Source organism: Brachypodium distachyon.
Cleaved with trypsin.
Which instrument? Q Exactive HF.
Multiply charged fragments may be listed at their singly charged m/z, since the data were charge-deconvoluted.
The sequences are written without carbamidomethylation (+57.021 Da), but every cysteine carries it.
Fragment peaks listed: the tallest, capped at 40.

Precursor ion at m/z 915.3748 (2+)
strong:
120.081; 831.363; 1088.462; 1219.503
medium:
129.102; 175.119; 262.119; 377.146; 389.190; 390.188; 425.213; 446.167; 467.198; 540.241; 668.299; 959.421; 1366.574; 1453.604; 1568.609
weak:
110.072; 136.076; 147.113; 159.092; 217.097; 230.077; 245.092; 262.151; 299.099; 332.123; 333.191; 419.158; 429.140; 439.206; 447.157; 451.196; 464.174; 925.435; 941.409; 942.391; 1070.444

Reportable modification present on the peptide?
No reportable modification.

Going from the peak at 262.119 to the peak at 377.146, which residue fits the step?
Peak-to-peak difference 115.027; matches aspartate (D), residue mass 115.027.

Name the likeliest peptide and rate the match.
FNDSFMEQYQDYSR [high, 99%]

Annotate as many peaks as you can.
120.081 imm(F), 136.076 imm(Y), 175.119 y1, 230.077 ND internal, 245.092 b2-NH3, 262.119 b2, 262.151 y2, 377.146 b3, 425.213 y3, 446.167 b4-H2O, 464.174 b4, 540.241 y4, 668.299 y5, 831.363 y6, 941.409 y7-H2O, 942.391 y7-NH3, 959.421 y7, 1070.444 y8-H2O, 1088.462 y8, 1219.503 y9, 1366.574 y10, 1453.604 y11, 1568.609 b12